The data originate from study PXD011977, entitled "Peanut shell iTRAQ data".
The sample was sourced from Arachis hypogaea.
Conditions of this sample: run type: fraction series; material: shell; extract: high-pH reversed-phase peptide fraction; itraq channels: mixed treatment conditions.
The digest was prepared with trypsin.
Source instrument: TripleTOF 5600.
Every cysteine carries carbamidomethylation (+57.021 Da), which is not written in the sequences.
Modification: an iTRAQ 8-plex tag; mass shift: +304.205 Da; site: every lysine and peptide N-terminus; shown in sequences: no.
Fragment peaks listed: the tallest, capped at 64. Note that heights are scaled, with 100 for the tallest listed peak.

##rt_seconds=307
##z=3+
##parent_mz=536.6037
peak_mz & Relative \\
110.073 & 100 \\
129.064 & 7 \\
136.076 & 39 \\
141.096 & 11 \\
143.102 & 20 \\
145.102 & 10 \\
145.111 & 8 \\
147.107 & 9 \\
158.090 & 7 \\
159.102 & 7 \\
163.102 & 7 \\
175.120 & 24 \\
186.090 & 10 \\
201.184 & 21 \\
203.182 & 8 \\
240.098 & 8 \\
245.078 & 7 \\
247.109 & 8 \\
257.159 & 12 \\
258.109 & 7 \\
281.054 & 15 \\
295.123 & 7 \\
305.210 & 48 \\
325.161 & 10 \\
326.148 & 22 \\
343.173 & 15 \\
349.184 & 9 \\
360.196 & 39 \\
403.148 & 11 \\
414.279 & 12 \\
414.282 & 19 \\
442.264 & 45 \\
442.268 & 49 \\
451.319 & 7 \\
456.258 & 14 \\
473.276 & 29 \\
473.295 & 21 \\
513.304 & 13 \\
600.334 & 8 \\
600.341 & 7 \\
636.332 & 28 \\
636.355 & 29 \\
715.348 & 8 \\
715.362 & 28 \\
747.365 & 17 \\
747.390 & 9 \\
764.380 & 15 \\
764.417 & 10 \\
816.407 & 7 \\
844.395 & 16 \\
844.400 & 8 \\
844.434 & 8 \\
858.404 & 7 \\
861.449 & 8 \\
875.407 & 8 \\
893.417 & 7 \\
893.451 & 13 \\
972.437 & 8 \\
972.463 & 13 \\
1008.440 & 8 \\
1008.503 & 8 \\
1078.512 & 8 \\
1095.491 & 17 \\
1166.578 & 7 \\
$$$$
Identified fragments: y1 +R at 175.120 | y3 +GQ at 360.196 | y4 +L at 473.276 | y5 +Y at 636.355 | y6 +Q at 764.417 | y7 +E at 893.451 | y9 +SD at 1095.491 | b1 +H at 442.268 | b2 +A at 513.304 | b2 2+ at 257.159 | b3 +S at 600.341 | b4 +D at 715.362 | b5 +E at 844.400 | b6 +Q at 972.463 | y1-NH3 at 158.090 | y3-NH3 at 343.173 | y4-NH3 at 456.258 | y6-NH3 at 747.390 | b4-H2O 2+ at 349.184 | a1 at 414.279 | a5 at 816.407 | internal EQ-H2O at 240.098 | internal EQ at 258.109 | imm. H at 110.073 | imm. Y at 136.076 | tag ion at 305.210
Call: HASDEQYLGQR
Match confidence: very strong, 99%
PTMs: only the fixed ones | Formula: C61[13C]7H106N21[15N]O23 | Calculated monoisotopic mass: 1606.8006 Da | Error: -7.1 ppm | Bonds covered: 9 of 10 | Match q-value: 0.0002 | Measured neutral mass: 1606.789 Da